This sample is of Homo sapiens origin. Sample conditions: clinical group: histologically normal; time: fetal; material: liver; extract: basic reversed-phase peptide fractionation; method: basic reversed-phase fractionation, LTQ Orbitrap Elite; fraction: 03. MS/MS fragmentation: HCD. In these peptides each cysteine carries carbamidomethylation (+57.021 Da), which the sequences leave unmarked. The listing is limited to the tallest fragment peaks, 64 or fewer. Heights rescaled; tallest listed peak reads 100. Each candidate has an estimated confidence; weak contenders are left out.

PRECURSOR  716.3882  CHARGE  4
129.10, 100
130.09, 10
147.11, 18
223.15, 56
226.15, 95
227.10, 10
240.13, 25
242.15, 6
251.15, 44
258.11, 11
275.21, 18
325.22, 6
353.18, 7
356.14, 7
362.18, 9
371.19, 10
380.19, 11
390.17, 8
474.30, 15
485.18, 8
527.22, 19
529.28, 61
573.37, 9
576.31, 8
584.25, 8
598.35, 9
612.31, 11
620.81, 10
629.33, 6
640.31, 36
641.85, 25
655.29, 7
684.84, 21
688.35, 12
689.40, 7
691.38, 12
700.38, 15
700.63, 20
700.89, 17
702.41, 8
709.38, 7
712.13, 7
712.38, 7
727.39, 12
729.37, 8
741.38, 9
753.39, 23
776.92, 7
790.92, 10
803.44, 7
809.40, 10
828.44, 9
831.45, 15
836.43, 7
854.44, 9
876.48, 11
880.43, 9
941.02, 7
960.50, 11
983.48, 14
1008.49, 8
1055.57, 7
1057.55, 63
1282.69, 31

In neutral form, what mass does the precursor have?
Taking the proton mass 1.00728 off the m/z and then multiplying by 4 gives 2861.524 Da.

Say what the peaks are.
147.11 is y1 | 275.21 is y2 | 474.30 is y4 | 573.37 is y5 | 702.41 is y6 | 831.45 is y7 | 960.50 is y8 | 1057.55 is y9 | 529.28 is y9²⁺ | 1282.69 is y11 | 641.85 is y11²⁺ | 691.38 is y12²⁺ | 876.48 is y15²⁺ | 1055.57 is y18²⁺ | 828.44 is y21³⁺ | 251.15 is b2 | 380.19 is b3 | 527.22 is b4 | 640.31 is b5 | 753.39 is b6 | 854.44 is b7 | 983.48 is b8 | 620.81 is b10²⁺ | 684.84 is b11²⁺ | 741.38 is b12²⁺ | 790.92 is b13²⁺ | 129.10 is y1-H2O | 130.09 is y1-NH3 | 803.44 is y14-NH3²⁺ | 362.18 is b3-H2O | 576.31 is b5-CH4SO | 836.43 is b7-H2O | 223.15 is a2 | 612.31 is a5 | 700.38 is precursor-CH4SO⁴⁺ | 712.13 is precursor-NH3⁴⁺ | 226.15 is int(PK) | 227.10 is int(PE) | 242.15 is int(QI) | 258.11 is int(EQ) | 325.22 is int(VPK) | 353.18 is int(EQI-H2O) | 356.14 is int(PEE) | 371.19 is int(EQI) | 390.17 is int(IEM(+15.99)) | 485.18 is int(PEEE) | 584.25 is int(PEEEV) | 655.29 is int(PEEEVA) | 700.63 is precursor-CH4SO⁴⁺ isotope | 700.89 is precursor-CH4SO⁴⁺ 2nd isotope | 712.38 is precursor-NH3⁴⁺ isotope

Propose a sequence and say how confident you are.
HIEM(+15.99)ILTEKEQIVPKPEEEVAQKK
Probability: 0.99

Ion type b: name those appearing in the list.
b2, b3, b4, b5, b6, b7, b8, b10, b11, b12 and b13.

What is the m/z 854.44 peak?
m/z 854.44, ion b7, the first 7 residues (HIEMILT), charge 1+.

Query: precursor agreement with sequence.
By calculation the m/z is 716.3875, which means an error of +1.0 ppm.